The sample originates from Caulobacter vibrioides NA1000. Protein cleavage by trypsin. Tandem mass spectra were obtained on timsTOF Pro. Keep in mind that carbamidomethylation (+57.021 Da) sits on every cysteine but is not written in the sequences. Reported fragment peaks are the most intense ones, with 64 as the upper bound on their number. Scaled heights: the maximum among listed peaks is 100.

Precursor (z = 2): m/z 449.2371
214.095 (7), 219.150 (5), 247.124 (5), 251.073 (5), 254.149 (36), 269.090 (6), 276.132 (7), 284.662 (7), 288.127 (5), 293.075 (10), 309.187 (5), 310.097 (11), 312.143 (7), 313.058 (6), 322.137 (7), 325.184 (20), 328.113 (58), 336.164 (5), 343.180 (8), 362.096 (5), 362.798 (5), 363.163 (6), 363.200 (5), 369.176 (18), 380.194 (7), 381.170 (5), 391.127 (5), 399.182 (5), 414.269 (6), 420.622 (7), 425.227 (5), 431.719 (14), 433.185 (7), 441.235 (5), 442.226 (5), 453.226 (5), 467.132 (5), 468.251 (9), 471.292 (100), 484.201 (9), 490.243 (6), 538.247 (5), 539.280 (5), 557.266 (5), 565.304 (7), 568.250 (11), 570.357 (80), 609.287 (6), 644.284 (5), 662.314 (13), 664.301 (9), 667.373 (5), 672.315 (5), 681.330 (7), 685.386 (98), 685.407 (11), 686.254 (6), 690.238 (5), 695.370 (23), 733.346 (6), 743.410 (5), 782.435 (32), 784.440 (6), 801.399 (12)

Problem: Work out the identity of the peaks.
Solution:
y4: 414.27
y5 +G: 471.29
y6 +V: 570.36
y7 +D: 685.39
y8 +P: 782.44
b3 +DPD: 328.11
b5 +VG: 484.20
y7-H2O: 667.37
b7-H2O: 662.31
b8-H2O: 733.35
VGP internal: 254.15
GPVA internal: 325.18
PDVG internal: 369.18

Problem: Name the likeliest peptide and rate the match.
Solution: DPDVGPVAK (prob. 99%)